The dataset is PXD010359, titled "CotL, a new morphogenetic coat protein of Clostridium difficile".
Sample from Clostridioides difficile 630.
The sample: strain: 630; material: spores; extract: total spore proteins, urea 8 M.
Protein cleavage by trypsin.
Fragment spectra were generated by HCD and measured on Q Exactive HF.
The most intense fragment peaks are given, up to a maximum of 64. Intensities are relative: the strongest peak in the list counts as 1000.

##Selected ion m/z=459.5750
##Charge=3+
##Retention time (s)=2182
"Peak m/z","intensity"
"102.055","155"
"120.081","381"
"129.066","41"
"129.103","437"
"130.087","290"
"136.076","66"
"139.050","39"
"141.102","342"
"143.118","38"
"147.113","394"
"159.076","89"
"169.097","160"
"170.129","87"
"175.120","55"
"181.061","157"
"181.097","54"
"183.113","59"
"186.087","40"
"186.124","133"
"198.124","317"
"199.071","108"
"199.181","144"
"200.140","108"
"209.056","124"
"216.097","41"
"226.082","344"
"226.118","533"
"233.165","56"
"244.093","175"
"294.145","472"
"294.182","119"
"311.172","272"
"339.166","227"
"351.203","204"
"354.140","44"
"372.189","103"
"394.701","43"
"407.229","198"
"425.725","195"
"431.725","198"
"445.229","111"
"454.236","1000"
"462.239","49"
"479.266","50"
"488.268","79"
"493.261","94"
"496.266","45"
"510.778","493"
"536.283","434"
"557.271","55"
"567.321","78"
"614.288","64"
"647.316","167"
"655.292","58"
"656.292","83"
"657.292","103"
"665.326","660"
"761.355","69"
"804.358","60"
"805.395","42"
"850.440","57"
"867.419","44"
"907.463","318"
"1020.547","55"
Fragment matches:
102.055,a1
120.081,immonium F
129.103,y1-H2O
130.087,y1-NH3
147.113,y1
186.087,internal GQ
216.097,a2
226.082,b2-H2O
244.093,b2
294.182,y2
339.166,b3-H2O
351.203,y3
372.189,internal GK[Carbamidomethyl]E
425.725,y7^2
445.229,y8-H2O^2
454.236,y8^2
462.239,y4-NH3
479.266,y4
510.778,y9^2
536.283,y5
567.321,y10^2
647.316,y6-H2O
665.326,y6
850.440,y7
907.463,y8
1020.547,y9
Suggested sequence: ENLLGK[Carbamidomethyl]EGQGFK (prob. 90%)
Calculated mass: 1375.7096 Da
Mass error: -4.6 ppm
Share of listed intensity explained: 58%
Precursor neutral mass: 1375.703 Da
Residues the ladder does not order: E1-N2